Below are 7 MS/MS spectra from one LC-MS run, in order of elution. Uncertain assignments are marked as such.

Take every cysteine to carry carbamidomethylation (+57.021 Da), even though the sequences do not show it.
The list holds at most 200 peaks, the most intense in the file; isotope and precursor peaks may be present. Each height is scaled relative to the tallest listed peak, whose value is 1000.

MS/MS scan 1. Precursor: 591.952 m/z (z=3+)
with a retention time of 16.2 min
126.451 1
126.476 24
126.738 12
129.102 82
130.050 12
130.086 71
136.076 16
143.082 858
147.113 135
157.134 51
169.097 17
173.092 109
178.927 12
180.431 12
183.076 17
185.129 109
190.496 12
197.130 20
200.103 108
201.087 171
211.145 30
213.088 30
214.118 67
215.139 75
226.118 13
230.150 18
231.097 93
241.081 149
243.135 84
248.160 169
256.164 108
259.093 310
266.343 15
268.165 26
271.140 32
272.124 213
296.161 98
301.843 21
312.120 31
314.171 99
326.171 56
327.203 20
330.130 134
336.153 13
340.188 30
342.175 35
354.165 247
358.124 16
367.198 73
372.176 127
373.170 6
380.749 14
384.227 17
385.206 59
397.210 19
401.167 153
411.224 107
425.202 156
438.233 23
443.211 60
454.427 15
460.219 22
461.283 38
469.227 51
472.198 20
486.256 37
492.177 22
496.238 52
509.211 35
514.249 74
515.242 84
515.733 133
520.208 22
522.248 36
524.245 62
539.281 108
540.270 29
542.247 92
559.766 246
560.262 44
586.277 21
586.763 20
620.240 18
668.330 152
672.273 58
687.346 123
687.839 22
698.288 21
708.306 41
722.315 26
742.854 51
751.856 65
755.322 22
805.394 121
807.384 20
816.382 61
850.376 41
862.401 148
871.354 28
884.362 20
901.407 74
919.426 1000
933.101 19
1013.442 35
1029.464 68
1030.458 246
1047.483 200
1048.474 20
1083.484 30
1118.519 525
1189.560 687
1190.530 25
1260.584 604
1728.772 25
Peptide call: AAEELAAAQGGHEQYTK (0.99)
Modified residues: none | Chemical formula: C75H116N22O28 | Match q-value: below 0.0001
Peak identities: 147.113 -> y1+; 248.160 -> y2+; 411.224 -> y3+; 539.281 -> y4+; 668.330 -> y5+; 862.401 -> y7+; 919.426 -> y8+; 460.219 -> y8++; 1047.483 -> y9+; 524.245 -> y9++; 1118.519 -> y10+; 559.766 -> y10++; 1189.560 -> y11+; 1260.584 -> y12+; 687.346 -> y13++; 751.856 -> y14++; 816.382 -> y15++; 143.082 -> b2+; 272.124 -> b3+; 401.167 -> b4+; 514.249 -> b5+; 129.102 -> y1-H2O+; 130.086 -> y1-NH3+; 230.150 -> y2-H2O+; 522.248 -> y4-NH3+; 901.407 -> y8-H2O+; 1029.464 -> y9-H2O+; 1030.458 -> y9-NH3+; 515.242 -> y9-H2O++; 515.733 -> y9-NH3++; 586.763 -> y11-NH3++; 742.854 -> y14-H2O++; 807.384 -> y15-H2O++; 496.238 -> b5-H2O+; 373.170 -> a4+; 486.256 -> a5+; 586.277 -> precursor-NH3+++; 157.134 -> internal-LA-CO; 173.092 -> internal-AE-CO; 183.076 -> internal-AE-H2O; 185.129 -> internal-LA; 200.103 -> internal-AQ; 201.087 -> internal-AE; 214.118 -> internal-AAA; 215.139 -> internal-EL-CO; 231.097 -> internal-EE-CO; 241.081 -> internal-EE-H2O; 243.135 -> internal-EL; 256.164 -> internal-LAA; 259.093 -> internal-EE; 271.140 -> internal-AAQ; 296.161 -> internal-ELA-H2O; 312.120 -> internal-AEE-H2O; 314.171 -> internal-ELA; 327.203 -> internal-LAAA; 330.130 -> internal-AEE; 342.175 -> internal-AAAQ; 354.165 -> internal-EEL-H2O; 372.176 -> internal-EEL; 385.206 -> internal-ELAA; 443.211 -> internal-AEEL; 136.076 -> Y immonium

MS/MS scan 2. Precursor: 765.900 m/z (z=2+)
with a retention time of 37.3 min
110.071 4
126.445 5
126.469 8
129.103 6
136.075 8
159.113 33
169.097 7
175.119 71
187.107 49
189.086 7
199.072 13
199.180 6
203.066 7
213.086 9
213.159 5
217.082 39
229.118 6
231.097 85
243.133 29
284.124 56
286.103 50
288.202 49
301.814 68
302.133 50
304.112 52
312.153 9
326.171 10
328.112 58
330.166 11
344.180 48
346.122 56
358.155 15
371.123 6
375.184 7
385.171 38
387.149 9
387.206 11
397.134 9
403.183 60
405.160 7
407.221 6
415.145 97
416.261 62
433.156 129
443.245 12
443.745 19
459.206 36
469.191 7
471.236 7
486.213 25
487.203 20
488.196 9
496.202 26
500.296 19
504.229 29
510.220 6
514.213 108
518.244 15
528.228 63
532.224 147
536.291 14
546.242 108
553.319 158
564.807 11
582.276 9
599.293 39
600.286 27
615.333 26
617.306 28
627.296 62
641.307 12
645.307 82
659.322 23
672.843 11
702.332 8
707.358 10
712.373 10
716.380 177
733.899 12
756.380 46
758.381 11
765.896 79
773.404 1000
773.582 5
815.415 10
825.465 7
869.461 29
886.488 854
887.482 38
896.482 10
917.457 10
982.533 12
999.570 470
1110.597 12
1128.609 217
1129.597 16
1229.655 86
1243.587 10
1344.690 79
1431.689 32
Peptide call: VSDTEIIGYHQLR (0.99)
Modified residues: none | Chemical formula: C67H107N19O22 | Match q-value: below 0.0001
Peak identities: 175.119 -> y1+; 288.202 -> y2+; 416.261 -> y3+; 553.319 -> y4+; 716.380 -> y5+; 773.404 -> y6+; 387.206 -> y6++; 886.488 -> y7+; 443.745 -> y7++; 999.570 -> y8+; 500.296 -> y8++; 1128.609 -> y9+; 564.807 -> y9++; 1229.655 -> y10+; 615.333 -> y10++; 1344.690 -> y11+; 672.843 -> y11++; 187.107 -> b2+; 302.133 -> b3+; 403.183 -> b4+; 532.224 -> b5+; 645.307 -> b6+; 758.381 -> b7+; 815.415 -> b8+; 1243.587 -> b11+; 536.291 -> y4-NH3+; 756.380 -> y6-NH3+; 869.461 -> y7-NH3+; 982.533 -> y8-NH3+; 1110.597 -> y9-H2O+; 707.358 -> y12-H2O++; 169.097 -> b2-H2O+; 284.124 -> b3-H2O+; 385.171 -> b4-H2O+; 514.213 -> b5-H2O+; 627.296 -> b6-H2O+; 159.113 -> a2+; 375.184 -> a4+; 504.229 -> a5+; 765.896 -> precursor++; 189.086 -> internal-DT-CO; 199.072 -> internal-DT-H2O; 203.066 -> internal-SD; 213.086 -> internal-TE-H2O; 217.082 -> internal-DT; 231.097 -> internal-TE; 243.133 -> internal-EI; 286.103 -> internal-SDT-H2O; 304.112 -> internal-SDT; 326.171 -> internal-TEI-H2O; 328.112 -> internal-DTE-H2O; 344.180 -> internal-TEI; 346.122 -> internal-DTE; 433.156 -> internal-SDTE; 459.206 -> internal-DTEI; 471.236 -> internal-IGYH; 110.071 -> H immonium; 136.075 -> Y immonium

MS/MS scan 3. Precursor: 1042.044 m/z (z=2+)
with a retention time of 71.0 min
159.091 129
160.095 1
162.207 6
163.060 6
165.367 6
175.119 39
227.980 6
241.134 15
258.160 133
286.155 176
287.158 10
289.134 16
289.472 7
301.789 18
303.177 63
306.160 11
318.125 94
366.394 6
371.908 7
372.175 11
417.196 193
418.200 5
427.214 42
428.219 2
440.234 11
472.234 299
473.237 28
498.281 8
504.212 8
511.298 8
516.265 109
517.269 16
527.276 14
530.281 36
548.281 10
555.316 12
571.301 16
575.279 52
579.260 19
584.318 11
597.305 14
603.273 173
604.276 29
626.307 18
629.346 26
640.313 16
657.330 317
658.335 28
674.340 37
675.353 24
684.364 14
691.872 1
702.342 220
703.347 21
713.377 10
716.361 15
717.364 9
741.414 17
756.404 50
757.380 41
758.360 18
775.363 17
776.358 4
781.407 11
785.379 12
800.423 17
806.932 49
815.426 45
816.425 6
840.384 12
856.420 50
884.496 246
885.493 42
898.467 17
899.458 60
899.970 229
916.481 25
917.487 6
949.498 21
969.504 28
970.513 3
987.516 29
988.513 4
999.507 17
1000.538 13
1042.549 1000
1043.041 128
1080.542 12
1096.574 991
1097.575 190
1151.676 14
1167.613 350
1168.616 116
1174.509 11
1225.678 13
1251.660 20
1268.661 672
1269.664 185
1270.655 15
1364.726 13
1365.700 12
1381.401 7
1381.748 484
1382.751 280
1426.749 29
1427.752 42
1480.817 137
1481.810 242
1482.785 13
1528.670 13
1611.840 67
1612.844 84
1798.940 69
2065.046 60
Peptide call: WVWMVITAPDKVPQEGAR (0.99)
Modified residues: none | Chemical formula: C96H147N25O25S | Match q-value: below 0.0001
Peak identities: 175.119 -> y1+; 303.177 -> y3+; 657.330 -> y6+; 756.404 -> y7+; 884.496 -> y8+; 999.507 -> y9+; 1096.574 -> y10+; 1167.613 -> y11+; 584.318 -> y11++; 1268.661 -> y12+; 1381.748 -> y13+; 1480.817 -> y14+; 1611.840 -> y15+; 899.458 -> y16++; 286.155 -> b2+; 472.234 -> b3+; 603.273 -> b4+; 702.342 -> b5+; 815.426 -> b6+; 916.481 -> b7+; 987.516 -> b8+; 1426.749 -> b12+; 640.313 -> y6-NH3+; 1364.726 -> y13-NH3+; 898.467 -> b7-H2O+; 969.504 -> b8-H2O+; 258.160 -> a2+; 575.279 -> a4+; 318.125 -> internal-WM; 417.196 -> internal-VWM; 516.265 -> internal-VWMV; 530.281 -> internal-WMVI; 159.091 -> W immonium; 160.095 -> W immonium 13C; 287.158 -> b2+ 13C; 418.200 -> internal-VWM 13C; 473.237 -> b3+ 13C; 517.269 -> internal-VWMV 13C; 604.276 -> b4+ 13C; 658.335 -> y6+ 13C; 703.347 -> b5+ 13C; 816.425 -> b6+ 13C; 885.493 -> y8+ 13C; 917.487 -> b7+ 13C; 970.513 -> b8-H2O+ 13C; 988.513 -> b8+ 13C; 1097.575 -> y10+ 13C; 1168.616 -> y11+ 13C; 1269.664 -> y12+ 13C; 1382.751 -> y13+ 13C; 1427.752 -> b12+ 13C; 1481.810 -> y14+ 13C; 1612.844 -> y15+ 13C

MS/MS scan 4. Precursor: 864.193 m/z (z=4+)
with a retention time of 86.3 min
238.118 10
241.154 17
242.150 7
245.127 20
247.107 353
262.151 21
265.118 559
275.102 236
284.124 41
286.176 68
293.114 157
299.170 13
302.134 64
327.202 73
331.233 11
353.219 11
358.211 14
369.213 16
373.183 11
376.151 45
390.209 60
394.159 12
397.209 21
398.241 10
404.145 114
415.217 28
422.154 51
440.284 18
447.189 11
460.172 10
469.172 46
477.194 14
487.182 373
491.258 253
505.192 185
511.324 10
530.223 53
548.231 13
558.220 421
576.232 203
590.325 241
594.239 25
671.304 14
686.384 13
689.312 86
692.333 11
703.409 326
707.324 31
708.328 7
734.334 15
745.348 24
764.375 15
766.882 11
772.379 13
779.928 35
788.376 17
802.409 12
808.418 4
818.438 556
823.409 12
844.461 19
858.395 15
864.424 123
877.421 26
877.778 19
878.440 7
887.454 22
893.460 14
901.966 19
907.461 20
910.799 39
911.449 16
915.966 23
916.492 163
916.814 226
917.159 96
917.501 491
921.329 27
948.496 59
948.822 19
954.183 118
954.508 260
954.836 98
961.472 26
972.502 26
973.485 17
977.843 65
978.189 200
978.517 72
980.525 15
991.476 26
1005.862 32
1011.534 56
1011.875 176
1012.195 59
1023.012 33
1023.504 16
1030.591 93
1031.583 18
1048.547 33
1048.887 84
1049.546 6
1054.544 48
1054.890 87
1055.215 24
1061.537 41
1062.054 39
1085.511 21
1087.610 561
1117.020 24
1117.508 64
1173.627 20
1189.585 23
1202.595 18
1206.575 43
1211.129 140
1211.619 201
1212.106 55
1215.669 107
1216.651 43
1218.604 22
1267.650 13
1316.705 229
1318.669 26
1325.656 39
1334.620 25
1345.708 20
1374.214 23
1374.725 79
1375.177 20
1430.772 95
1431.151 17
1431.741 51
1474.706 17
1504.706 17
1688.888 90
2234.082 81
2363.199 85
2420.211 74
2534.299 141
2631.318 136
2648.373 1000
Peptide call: EYETALVNLGELYRDEKNTQGLVDLVTQSR (0.99)
Modified residues: none | Chemical formula: C149H241N41O53 | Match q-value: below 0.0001
Peak identities: 262.151 -> y2+; 390.209 -> y3+; 491.258 -> y4+; 590.325 -> y5+; 703.409 -> y6+; 818.438 -> y7+; 917.501 -> y8+; 1030.591 -> y9+; 1087.610 -> y10+; 1215.669 -> y11+; 1316.705 -> y12+; 1430.772 -> y13+; 779.928 -> y14++; 844.461 -> y15++; 901.966 -> y16++; 1061.537 -> y18++; 1211.129 -> y21++; 2534.299 -> y22+; 1267.650 -> y22++; 2648.373 -> y23+; 1374.214 -> y24++; 916.492 -> y24+++; 954.183 -> y25+++; 977.843 -> y26+++; 1011.534 -> y27+++; 1054.544 -> y28+++; 293.114 -> b2+; 422.154 -> b3+; 594.239 -> b5+; 707.324 -> b6+; 1318.669 -> b23++; 245.127 -> y2-NH3+; 373.183 -> y3-NH3+; 686.384 -> y6-NH3+; 893.460 -> y16-NH3++; 1173.627 -> y20-H2O++; 1202.595 -> y21-NH3++; 2631.318 -> y23-NH3+; 275.102 -> b2-H2O+; 404.145 -> b3-H2O+; 505.192 -> b4-H2O+; 576.232 -> b5-H2O+; 689.312 -> b6-H2O+; 788.376 -> b7-H2O+; 265.118 -> a2+; 394.159 -> a3+; 284.124 -> internal-ETA-H2O; 286.176 -> internal-TAL; 299.170 -> internal-QGL; 302.134 -> internal-ETA; 327.202 -> internal-LVN; 398.241 -> internal-ALVN; 415.217 -> internal-ETAL; 440.284 -> internal-LVNL; 708.328 -> b6+ 13C; 1011.875 -> y27+++ 13C

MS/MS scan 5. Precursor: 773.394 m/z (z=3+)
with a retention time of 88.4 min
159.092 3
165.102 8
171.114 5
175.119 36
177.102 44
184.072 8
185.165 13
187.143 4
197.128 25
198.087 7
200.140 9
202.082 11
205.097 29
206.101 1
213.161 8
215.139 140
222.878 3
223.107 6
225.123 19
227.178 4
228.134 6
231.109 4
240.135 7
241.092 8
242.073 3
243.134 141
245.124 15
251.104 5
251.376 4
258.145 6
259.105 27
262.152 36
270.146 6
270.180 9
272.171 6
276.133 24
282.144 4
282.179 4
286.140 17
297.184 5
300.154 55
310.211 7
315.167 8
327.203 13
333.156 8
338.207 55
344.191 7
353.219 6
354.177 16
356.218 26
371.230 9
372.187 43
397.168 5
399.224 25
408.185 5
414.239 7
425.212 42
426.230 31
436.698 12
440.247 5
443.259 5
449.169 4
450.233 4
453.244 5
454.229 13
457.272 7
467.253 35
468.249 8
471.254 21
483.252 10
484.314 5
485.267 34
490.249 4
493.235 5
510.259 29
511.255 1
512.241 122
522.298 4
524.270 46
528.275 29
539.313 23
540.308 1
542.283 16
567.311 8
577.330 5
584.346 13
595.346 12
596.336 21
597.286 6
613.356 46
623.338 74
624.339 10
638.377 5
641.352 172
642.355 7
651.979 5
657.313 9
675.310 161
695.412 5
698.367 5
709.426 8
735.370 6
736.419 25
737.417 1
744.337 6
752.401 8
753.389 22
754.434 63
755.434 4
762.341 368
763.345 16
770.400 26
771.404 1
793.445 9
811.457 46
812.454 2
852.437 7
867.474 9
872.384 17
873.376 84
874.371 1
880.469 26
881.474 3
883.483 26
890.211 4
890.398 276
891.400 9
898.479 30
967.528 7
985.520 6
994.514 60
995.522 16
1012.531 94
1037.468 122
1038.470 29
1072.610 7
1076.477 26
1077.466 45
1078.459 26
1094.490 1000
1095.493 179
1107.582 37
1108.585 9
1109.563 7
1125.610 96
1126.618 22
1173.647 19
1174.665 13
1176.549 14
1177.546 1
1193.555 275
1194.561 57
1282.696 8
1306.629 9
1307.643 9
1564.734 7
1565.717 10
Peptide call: EILEGVLGSNLVGFQSYSYSR (0.99)
Modified residues: none | Chemical formula: C104H160N26O34 | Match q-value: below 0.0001
Peak identities: 175.119 -> y1+; 262.152 -> y2+; 425.212 -> y3+; 512.241 -> y4+; 675.310 -> y5+; 762.341 -> y6+; 890.398 -> y7+; 1037.468 -> y8+; 1094.490 -> y9+; 1193.555 -> y10+; 597.286 -> y10++; 1564.734 -> y14+; 243.134 -> b2+; 356.218 -> b3+; 542.283 -> b5+; 641.352 -> b6+; 754.434 -> b7+; 811.457 -> b8+; 1012.531 -> b10+; 1125.610 -> b11+; 245.124 -> y2-NH3+; 408.185 -> y3-NH3+; 744.337 -> y6-H2O+; 872.384 -> y7-H2O+; 873.376 -> y7-NH3+; 436.698 -> y7-H2O++; 1076.477 -> y9-H2O+; 1077.466 -> y9-NH3+; 225.123 -> b2-H2O+; 338.207 -> b3-H2O+; 467.253 -> b4-H2O+; 524.270 -> b5-H2O+; 623.338 -> b6-H2O+; 736.419 -> b7-H2O+; 793.445 -> b8-H2O+; 880.469 -> b9-H2O+; 994.514 -> b10-H2O+; 215.139 -> a2+; 613.356 -> a6+; 171.114 -> internal-LG; 177.102 -> internal-GF-CO; 184.072 -> internal-SN-H2O; 185.165 -> internal-VL-CO; 200.140 -> internal-NL-CO; 202.082 -> internal-SN; 205.097 -> internal-GF; 213.161 -> internal-VL; 223.107 -> internal-SY-CO; 227.178 -> internal-IL; 228.134 -> internal-NL; 240.135 -> internal-LGS-H2O; 241.092 -> internal-GSN-H2O; 251.104 -> internal-SY; 258.145 -> internal-LGS; 259.105 -> internal-GSN; 270.180 -> internal-GVL; 276.133 -> internal-FQ; 282.144 -> internal-LEG-H2O; 286.140 -> internal-EGV; 300.154 -> internal-LEG; 315.167 -> internal-SNL; 327.203 -> internal-NLV; 333.156 -> internal-GFQ; 372.187 -> internal-LGSN; 399.224 -> internal-LEGV; 206.101 -> internal-GF 13C; 624.339 -> b6-H2O+ 13C; 642.355 -> b6+ 13C; 737.417 -> b7-H2O+ 13C; 755.434 -> b7+ 13C; 763.345 -> y6+ 13C; 812.454 -> b8+ 13C; 874.371 -> y7-NH3+ 13C; 881.474 -> b9-H2O+ 13C; 891.400 -> y7+ 13C; 995.522 -> b10-H2O+ 13C; 1038.470 -> y8+ 13C; 1095.493 -> y9+ 13C; 1126.618 -> b11+ 13C; 1194.561 -> y10+ 13C

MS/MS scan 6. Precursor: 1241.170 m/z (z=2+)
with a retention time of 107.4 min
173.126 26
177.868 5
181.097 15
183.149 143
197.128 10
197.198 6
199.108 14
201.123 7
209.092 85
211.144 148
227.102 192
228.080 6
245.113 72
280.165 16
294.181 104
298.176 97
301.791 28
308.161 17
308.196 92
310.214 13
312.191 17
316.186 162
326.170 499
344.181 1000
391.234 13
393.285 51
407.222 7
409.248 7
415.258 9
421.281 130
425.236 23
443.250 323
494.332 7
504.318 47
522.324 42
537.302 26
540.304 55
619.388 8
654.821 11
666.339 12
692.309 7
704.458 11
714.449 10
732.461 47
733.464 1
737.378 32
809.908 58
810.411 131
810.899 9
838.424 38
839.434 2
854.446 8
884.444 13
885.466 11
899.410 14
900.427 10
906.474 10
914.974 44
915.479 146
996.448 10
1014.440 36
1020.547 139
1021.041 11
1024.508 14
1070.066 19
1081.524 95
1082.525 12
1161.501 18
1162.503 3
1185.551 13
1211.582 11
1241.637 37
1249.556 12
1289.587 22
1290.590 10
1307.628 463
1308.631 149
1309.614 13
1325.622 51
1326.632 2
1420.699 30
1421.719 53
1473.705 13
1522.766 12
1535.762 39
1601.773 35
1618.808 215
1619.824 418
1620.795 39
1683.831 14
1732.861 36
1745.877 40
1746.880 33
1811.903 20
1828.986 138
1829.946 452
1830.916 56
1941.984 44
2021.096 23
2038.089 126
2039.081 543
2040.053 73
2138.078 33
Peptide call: [+42.0106]-TTVVPLPLPTLPEGWTAEKDFK (0.99)
Modified residues: acetylation on the N-terminus | Chemical formula: C117H181N25O34 | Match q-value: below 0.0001
Peak identities: 294.181 -> y2+; 537.302 -> y4+; 666.339 -> y5+; 737.378 -> y6+; 838.424 -> y7+; 1024.508 -> y8+; 1081.524 -> y9+; 1307.628 -> y11+; 1420.699 -> y12+; 1618.808 -> y14+; 809.908 -> y14++; 914.974 -> y16++; 2039.081 -> y18+; 245.113 -> b2+; 344.181 -> b3+; 443.250 -> b4+; 540.304 -> b5+; 1601.773 -> y14-NH3+; 1811.903 -> y16-NH3+; 227.102 -> b2-H2O+; 326.170 -> b3-H2O+; 425.236 -> b4-H2O+; 316.186 -> a3+; 415.258 -> a4+; 173.126 -> internal-TV-CO; 181.097 -> internal-PT-H2O; 183.149 -> internal-PL-CO; 197.128 -> internal-VP; 199.108 -> internal-PT; 201.123 -> internal-TV; 211.144 -> internal-PL; 308.196 -> internal-PLP; 310.214 -> internal-VPL; 312.191 -> internal-LPT; 421.281 -> internal-PLPL; 522.324 -> internal-PLPTL; 839.434 -> y7+ 13C; 1082.525 -> y9+ 13C; 1308.631 -> y11+ 13C; 1619.824 -> y14+ 13C

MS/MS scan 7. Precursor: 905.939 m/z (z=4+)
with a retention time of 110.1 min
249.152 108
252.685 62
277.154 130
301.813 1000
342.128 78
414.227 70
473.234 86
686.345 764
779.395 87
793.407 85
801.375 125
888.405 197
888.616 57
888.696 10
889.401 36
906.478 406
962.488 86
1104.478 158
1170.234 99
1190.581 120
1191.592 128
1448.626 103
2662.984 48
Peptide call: YIISGPSPFLDLSPEDWVALNTTSESDPNAGAEK (0.60)
Peak identities: 686.345 -> y7+; 801.375 -> y8+; 888.405 -> y9+; 1104.478 -> y11+; 277.154 -> b2+; 962.488 -> b9+; 342.128 -> internal-PED; 889.401 -> y9+ 13C

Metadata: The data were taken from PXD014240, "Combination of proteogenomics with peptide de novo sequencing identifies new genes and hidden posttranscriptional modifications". Species of origin: Sordaria macrospora. Sample conditions: strain: R19027 (wild type); genotype: wild type; genome: PRJNA391581; material: mycelium; time: 7 days; medium: BMM liquid medium; method: trypsin digestion, pH 8. enzyme=trypsin.